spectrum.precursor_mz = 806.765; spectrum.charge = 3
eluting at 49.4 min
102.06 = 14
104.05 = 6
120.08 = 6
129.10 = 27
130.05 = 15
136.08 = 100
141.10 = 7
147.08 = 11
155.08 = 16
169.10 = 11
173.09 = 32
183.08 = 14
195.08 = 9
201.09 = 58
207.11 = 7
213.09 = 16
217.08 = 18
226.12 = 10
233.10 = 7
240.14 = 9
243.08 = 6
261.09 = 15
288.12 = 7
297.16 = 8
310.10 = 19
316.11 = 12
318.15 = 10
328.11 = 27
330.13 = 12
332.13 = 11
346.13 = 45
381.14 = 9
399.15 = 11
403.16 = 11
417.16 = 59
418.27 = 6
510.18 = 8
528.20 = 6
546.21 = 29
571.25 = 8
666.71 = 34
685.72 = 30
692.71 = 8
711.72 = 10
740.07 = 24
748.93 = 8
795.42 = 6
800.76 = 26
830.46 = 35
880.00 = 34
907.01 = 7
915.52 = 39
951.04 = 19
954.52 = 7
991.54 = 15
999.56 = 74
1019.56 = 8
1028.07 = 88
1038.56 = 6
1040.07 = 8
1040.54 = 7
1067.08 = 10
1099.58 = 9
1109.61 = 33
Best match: EAYGPAAVYLRKPEKERIEAQ 99%
Modified residues: none
Molecular formula: C108H172N30O33
Cleavages seen: 10 of 20
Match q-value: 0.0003
Measured neutral mass: 2417.273 Da
Labelled peaks: immonium Y at 136.08, y18++ at 1028.07, y17++ at 999.56, b2 at 201.09, y15++ at 915.52, y13++ at 830.46, y14++ at 880.00, y19++ at 1109.61, a2 at 173.09, y18+++ at 685.72, p-H2O+++ at 800.76, y19+++ at 740.07, y16++ at 951.04, internal GP at 155.08, y1-NH3 at 130.05, a1 at 102.06, b2-H2O at 183.08, y3-NH3 at 330.13, internal PA at 169.10, y1 at 147.08, b4-H2O at 403.16, internal GPA at 226.12, internal YGP at 318.15, y9 at 1099.58, internal PAA at 240.14, internal GPAA at 297.16, y12++ at 748.93, b6-H2O at 571.25, y18-NH3++ at 1019.56, internal PA-CO at 141.10, y15-NH3++ at 907.01

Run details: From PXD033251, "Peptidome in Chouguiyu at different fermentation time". Derived from Siniperca chuatsi. The study profiles the peptidome of Chouguiyu, a traditional fermented mandarin fish, after 0, 4 and 8 days of fermentation, with three samples per time point. It aims to identify ACE inhibitory peptides, their precursor proteins, and the microbes whose proteases may form them. Sample conditions: material: fermented fish (Chouguiyu); treatment: spontaneous fermentation; time: 8 days fermentation; extract: peptide extract (0.01 M HCl, ethanol deproteinised). No protease digestion was performed before the peptides were measured. MS/MS on Q Exactive HF, fragmentation by HCD.